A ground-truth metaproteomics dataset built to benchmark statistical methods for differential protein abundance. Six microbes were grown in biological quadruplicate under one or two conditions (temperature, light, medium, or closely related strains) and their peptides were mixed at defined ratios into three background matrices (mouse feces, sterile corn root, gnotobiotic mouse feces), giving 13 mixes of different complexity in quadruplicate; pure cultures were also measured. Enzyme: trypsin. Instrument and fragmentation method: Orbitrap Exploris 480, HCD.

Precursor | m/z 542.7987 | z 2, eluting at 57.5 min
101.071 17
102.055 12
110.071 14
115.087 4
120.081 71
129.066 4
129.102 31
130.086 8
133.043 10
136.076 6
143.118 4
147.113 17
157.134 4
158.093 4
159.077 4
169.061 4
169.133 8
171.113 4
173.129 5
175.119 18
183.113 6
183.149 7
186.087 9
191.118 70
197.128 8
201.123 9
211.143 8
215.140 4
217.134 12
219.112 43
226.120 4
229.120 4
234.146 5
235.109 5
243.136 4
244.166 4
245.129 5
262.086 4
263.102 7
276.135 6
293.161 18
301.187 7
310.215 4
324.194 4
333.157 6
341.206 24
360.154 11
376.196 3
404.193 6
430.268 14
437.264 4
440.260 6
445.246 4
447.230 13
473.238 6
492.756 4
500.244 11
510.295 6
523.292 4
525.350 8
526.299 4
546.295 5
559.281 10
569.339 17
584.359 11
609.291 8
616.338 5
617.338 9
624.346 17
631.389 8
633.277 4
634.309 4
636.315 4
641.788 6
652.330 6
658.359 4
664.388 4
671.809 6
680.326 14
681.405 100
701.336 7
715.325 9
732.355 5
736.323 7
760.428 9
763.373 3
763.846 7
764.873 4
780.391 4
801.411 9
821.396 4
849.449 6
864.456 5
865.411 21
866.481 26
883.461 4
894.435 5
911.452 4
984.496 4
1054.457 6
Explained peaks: immonium Q at 101.071, immonium F at 120.081, y1-NH3 at 158.093, y1 at 175.119, a2 at 191.118, b2 at 219.112, b3 at 276.135, internal-FGQ at 333.157, y6++ at 341.206, a4 at 376.196, b4 at 404.193, y5 at 584.359, y6 at 681.405, y8-NH3 at 849.449, y8 at 866.481
Best match: AFGQPPQAIR
Confidence in the match: very high, 98%
Modified residues: none; Molecular formula: C49H77N15O13; Calculated monoisotopic mass: 1083.5825 Da; Precursor mass error: +0.3 ppm; Bonds covered: 5 of 9; Measured neutral mass: 1083.583 Da; Order not shown by the fragments: A1-F2, P6-I9
Apparently also in the isolation window: VPFDIC[+57.0215]NQEM[+15.9949]TKK (3+), giving y1 at 147.113, b2 at 197.128, y4 at 523.292, y5 at 652.330, y6 at 780.391, y7 at 894.435